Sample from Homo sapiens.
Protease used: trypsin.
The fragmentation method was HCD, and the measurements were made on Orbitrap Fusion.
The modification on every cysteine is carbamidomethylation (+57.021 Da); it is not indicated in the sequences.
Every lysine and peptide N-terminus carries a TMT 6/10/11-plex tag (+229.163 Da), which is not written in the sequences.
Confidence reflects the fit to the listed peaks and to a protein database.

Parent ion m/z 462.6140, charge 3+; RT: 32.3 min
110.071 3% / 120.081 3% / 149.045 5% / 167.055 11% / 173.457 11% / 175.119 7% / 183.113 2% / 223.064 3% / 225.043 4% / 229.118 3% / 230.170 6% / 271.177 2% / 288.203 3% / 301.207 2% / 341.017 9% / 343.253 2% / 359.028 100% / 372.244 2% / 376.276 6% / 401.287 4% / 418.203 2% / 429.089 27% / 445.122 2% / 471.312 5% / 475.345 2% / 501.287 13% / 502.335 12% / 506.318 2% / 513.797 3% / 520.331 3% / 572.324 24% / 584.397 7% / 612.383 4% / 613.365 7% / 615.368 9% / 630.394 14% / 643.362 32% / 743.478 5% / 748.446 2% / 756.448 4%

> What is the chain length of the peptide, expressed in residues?
11 residues.

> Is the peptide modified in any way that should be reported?
No modifications to list.

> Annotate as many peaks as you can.
175.119 y1+ +R
288.203 y2+ +L
401.287 y3+ +L
502.335 y4+ +T
630.394 y5+ +Q
743.478 y6+ +L
301.207 b1+ +A
372.244 b2+ +A
501.287 b3+ +E
572.324 b4+ +A
643.362 b5+ +A
756.448 b6+ +L
271.177 y2-NH3+
612.383 y5-H2O+
613.365 y5-NH3+
615.368 a5+
230.170 whole tag

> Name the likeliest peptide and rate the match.
  AAEAALQTLLR (confidence 0.99)

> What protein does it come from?
Maestro heat-like repeat-containing protein family member 2B (MROH2B, Q7Z745), residues 1566 to 1576.

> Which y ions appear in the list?
y1, y2, y3, y4, y5 and y6.